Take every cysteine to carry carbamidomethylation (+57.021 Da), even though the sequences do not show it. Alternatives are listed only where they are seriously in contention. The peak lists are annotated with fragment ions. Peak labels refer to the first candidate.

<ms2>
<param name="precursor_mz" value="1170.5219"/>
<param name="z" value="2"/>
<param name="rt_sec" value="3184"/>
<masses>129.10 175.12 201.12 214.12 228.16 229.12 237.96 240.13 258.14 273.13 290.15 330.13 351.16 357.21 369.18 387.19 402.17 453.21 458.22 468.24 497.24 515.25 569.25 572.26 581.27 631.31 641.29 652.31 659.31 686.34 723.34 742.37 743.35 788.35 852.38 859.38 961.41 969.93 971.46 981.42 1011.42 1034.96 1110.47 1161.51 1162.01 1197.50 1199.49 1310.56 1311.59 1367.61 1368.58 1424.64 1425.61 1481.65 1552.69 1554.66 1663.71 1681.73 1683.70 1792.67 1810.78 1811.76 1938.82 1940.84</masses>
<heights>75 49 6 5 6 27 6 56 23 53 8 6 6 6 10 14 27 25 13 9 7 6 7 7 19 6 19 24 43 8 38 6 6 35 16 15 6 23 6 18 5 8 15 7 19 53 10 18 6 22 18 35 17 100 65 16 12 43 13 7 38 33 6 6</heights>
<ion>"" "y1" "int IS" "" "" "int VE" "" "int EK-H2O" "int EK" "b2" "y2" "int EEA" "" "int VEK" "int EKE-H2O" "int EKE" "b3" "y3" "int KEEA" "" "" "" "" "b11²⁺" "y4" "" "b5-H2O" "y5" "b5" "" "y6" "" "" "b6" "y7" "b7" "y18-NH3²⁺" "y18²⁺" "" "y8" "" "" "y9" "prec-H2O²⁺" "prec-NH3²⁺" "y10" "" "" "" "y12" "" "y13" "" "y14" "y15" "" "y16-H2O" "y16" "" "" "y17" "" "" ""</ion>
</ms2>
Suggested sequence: [Acetyl]-MVEKEEAGGGISEEEAAQYDR
Assignment confidence: high, 99%
Modifications: acetylation on the N-terminus | Elemental formula: C96H150N26O40S | Matched intensity: 76% | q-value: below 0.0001 | From protein: SUMO-activating enzyme subunit 1 (SAE1, Q9UBE0) | Taxon: Homo sapiens | Precursor neutral mass: 2339.029 Da

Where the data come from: In terms of species, the sample is from Homo sapiens. Conditions of this sample: strain: VCaP; material: prostate cancer cell line. Cleavage enzyme: trypsin. Mass spectrometer Q Exactive Plus, fragmentation HCD.